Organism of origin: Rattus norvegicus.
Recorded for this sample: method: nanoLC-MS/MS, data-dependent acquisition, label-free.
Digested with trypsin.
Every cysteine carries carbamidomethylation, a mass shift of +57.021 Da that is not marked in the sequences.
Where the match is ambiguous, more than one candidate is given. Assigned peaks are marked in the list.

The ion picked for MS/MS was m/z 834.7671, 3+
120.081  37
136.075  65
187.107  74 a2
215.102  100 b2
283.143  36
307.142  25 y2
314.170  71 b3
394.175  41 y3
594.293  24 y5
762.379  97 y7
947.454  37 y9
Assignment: DVVMTQTPVSLSLAIGQPASISCK
Reliability: good
PTMs: only the fixed ones
Chemical formula: C107H184N28O36S2
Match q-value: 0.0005
Measured neutral mass: 2501.279 Da